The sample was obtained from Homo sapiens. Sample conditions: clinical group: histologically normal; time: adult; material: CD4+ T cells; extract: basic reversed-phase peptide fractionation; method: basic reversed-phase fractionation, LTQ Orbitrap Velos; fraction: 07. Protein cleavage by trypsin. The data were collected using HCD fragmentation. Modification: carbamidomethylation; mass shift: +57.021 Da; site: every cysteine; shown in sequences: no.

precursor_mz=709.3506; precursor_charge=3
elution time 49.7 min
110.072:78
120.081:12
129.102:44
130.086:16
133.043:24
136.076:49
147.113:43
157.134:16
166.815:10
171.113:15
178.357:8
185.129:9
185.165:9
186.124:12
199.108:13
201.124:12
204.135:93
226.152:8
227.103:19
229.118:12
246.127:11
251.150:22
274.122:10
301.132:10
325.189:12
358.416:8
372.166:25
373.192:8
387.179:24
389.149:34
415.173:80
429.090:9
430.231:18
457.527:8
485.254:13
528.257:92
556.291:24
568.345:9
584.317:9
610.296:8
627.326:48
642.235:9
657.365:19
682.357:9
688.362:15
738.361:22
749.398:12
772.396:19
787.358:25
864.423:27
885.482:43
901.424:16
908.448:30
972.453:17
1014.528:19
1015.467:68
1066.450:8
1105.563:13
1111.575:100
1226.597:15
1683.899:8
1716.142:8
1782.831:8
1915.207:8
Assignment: [+43.0058]-AYHLVCLDPELDRAPEGK (confidence 99%)
Mods: carbamylation on the N-terminus
Theoretical neutral mass: 2125.0262 Da
Source protein: Chromodomain-helicase-DNA-binding protein 3 (CHD3, Q12873)
Precursor neutral mass: 2125.030 Da
Residues whose order the peaks leave open: A1-H3, R13-A14, P15-E16
Peak annotations:
147.11,y1+
204.14,y2+
430.23,y4+
657.37,y6+
772.40,y7+
885.48,y8+
1014.53,y9+
1111.58,y10+
556.29,y10++
1226.60,y11+
415.17,b3+
528.26,b4+
627.33,b5+
787.36,b6+
1015.47,b8+
129.10,y1-H2O+
130.09,y1-NH3+
186.12,y2-H2O+
387.18,a3+
199.11,PE-CO internal
201.12,LD-CO internal
227.10,PE internal
229.12,LD internal
246.13,CL-CO internal
251.15,HL internal
274.12,CL internal
301.13,YH internal
373.19,LVC internal
389.15,CLD internal
682.36,PELDRA internal
110.07,Imm-H
133.04,Imm-C(cam)
136.08,Imm-Y